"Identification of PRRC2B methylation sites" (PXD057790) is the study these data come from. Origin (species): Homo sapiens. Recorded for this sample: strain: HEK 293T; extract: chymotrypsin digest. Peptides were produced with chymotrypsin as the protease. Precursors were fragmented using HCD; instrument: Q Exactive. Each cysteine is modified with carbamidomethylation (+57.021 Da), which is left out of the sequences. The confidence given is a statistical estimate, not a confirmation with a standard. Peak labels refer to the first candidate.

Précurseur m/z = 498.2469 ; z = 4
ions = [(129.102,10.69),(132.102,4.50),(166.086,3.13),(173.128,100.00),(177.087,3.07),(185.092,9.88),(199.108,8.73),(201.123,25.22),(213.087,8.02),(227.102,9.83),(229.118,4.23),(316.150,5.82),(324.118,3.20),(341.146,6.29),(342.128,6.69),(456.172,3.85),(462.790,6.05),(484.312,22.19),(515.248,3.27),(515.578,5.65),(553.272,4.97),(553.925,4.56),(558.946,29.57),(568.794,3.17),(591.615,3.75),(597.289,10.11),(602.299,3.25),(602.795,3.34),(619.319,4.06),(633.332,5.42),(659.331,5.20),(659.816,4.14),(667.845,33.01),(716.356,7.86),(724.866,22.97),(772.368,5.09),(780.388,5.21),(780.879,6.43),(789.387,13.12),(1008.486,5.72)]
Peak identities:
y1 +L	132.102
y6	633.332
y9 +SCK	1008.486
y10 2+ +K	568.794
y11 2+ +T	619.319
y12 2+ +P	667.845
y13 2+ +N	724.866
y14 2+ +E	789.387
y15 3+ +P	558.946
y16 3+ +D	597.289
b2 +SL	201.123
b3 +D	316.150
b15 3+	553.272
y2-NH3	229.118
y12-NH3 2+	659.331
y13-NH3 2+	716.356
y14-H2O 2+	780.388
y14-NH3 2+	780.879
a2	173.128
int(DP-CO)	185.092
int(PT)	199.108
int(DP)	213.087
int(PE)	227.102
int(DPE-H2O)	324.118
int(PEN)	341.146
int(DPE)	342.128
int(DPEN)	456.172
Putative peptide: SLDPENPTKSCKSRGSNL
Match probability: 0.99
Modifications: only the fixed ones | Elemental formula: C80H136N26O31S | Calculated mass: 1988.9586 Da | Precursor mass error: -0.0 ppm | Matched intensity: 82% | Bonds covered: 11 of 17 | Protein: Large ribosomal subunit protein uL22 (RPL17, P18621) | Protein positions: 5-22 | Protein's organism: Homo sapiens | Measured neutral mass: 1988.958 Da